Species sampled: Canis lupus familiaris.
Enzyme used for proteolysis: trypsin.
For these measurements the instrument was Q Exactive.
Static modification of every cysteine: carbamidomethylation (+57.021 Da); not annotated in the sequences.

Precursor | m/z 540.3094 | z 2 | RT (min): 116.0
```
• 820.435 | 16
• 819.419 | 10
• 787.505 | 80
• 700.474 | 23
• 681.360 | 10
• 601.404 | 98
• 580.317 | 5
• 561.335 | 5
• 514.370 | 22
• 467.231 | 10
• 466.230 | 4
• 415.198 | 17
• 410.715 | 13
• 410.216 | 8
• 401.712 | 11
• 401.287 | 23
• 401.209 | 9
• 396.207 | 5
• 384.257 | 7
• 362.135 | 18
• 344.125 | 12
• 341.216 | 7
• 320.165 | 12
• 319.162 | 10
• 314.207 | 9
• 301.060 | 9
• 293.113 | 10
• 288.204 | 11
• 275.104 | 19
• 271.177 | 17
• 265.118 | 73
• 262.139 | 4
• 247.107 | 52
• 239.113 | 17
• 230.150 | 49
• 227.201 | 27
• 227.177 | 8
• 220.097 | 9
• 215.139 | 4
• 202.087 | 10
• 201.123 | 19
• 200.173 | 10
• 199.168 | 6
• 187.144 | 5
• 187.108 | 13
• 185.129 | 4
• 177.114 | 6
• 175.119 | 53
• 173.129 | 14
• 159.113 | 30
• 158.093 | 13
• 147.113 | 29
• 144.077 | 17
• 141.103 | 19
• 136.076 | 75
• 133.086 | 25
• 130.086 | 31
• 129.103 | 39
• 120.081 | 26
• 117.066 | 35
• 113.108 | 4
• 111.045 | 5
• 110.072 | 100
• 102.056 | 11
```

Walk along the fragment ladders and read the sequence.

With m/z 540.3094 and charge 2+, the precursor has a neutral mass of 1078.604 Da.

Series: y; read from: C-terminus; start: water plus a proton (19.018):
y1 175.119: +156.101 = R
y2 288.204: +113.085 = L/I
y3 401.287: +113.083 = L/I
y4 514.370: +113.083 = L/I
y5 601.404: +87.034 = S
y6 700.474: +99.070 = V
y7 787.505: +87.031 = S
Mass difference, last y ion to MH+: 292.11 = tentatively E + Y, order unknown

That gives [gap 292.11]SVSLLLR; these steps do not settle the rest. Read L as L or I.

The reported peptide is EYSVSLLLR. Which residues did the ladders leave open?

292.11 Da is EY, whose residues add up to 292.106.
Calculated mass 1078.602 Da; observed 1078.604 Da.

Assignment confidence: confident
Peak annotations:
175.119: y1
288.204: y2
401.287: y3
514.370: y4
601.404: y5
700.474: y6
787.505: y7
293.113: b2
158.093: y1-NH3
271.177: y2-NH3
384.257: y3-NH3
275.104: b2-H2O
362.135: b3-H2O
102.056: a1
265.118: a2
159.113: int SV-CO
173.129: int SL-CO
187.108: int SV
201.123: int SL
227.177: int LL
314.207: int SLL
136.076: immonium Y